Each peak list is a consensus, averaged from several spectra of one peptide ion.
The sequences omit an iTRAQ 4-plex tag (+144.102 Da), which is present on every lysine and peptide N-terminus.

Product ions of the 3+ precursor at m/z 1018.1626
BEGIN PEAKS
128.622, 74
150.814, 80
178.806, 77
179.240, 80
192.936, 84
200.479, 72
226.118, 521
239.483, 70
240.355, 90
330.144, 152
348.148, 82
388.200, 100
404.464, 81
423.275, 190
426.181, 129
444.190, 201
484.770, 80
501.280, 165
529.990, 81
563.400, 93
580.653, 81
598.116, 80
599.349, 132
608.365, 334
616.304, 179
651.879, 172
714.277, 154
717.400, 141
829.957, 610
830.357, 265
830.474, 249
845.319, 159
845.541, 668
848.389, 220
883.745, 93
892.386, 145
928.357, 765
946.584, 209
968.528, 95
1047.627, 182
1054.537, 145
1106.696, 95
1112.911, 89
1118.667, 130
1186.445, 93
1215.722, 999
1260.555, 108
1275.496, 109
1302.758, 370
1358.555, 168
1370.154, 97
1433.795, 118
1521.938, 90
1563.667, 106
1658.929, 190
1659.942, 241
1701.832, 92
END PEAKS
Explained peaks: int. PQ (226.118); int. MTP (330.144); int. PYS (348.148); y5(2+) (423.275); int. PQMS (444.190); b4-H3PO4 (501.280); y2 (563.400); y9-H2O(2+) (599.349); y9(2+) (608.365); b5-H3PO4 (616.304); y10(2+) (651.879); b5 (714.277); y11(2+) (717.400); y13(2+) (829.957); b6 (845.319); y5 (845.541); b7-H3PO4 (848.389); b7-H2O (928.357); y6 (946.584); y7 (1047.627); y8 (1118.667); y9 (1215.722); b10-H2O (1275.496); y10 (1302.758); y11 (1433.795); y13 (1658.929); y13 M+1 (1659.942)
Proposed peptide: SSS(ph)LDMTPYSTPQMSPATTPANKK
Probability correct: 35%
Lower-ranked matches: SS(ph)SLDMTPYSTPQMSPATTPANKK 35%; S(ph)SSLDMTPYSTPQMSPATTPANKK 30%
Organism: Mus musculus

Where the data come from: The sample under study is from Mus musculus. Fragmentation method: HCD.